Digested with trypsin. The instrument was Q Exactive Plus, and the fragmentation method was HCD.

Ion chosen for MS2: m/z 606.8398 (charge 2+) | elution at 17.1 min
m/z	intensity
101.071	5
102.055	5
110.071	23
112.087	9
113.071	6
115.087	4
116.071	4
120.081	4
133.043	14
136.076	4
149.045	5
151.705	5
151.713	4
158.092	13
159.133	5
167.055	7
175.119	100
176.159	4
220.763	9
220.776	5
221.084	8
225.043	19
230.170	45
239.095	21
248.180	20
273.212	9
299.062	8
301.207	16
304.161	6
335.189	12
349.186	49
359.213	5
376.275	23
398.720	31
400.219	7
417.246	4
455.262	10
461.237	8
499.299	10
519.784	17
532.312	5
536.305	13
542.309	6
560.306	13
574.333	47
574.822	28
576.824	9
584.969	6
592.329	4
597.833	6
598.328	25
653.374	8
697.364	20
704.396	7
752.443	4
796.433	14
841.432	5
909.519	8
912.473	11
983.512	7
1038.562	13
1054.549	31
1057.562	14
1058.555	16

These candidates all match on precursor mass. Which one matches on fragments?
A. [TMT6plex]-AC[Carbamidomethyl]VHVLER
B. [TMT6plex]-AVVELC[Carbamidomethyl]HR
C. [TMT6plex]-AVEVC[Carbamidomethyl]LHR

Choice A, [TMT6plex]-AC[Carbamidomethyl]VHVLER. Totals of matched b and y ions: 17 for A, 5 for B and 5 for C.

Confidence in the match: 99%
Assignments: y1 at 175.12 | b4++ at 349.19 | tag ion at 230.17 | b5++ at 398.72 | parent-NH3++ at 598.33 | imm H at 110.07 | b4 at 697.36 | b7++ at 519.78 | b1 at 301.21 | b5 at 796.43 | imm C(cam) at 133.04 | b3 at 560.31 | b7 at 1038.56 | y1-NH3 at 158.09 | y7 at 912.47 | b6++ at 455.26 | imm R-NH3 at 112.09 | a1 at 273.21 | y5 at 653.37 | b2 at 461.24 | b6 at 909.52 | y3-NH3 at 400.22 | parent-H2O++ at 597.83 | y2 at 304.16 | a3 at 532.31 | imm E at 102.06 | y6 at 752.44 | y3 at 417.25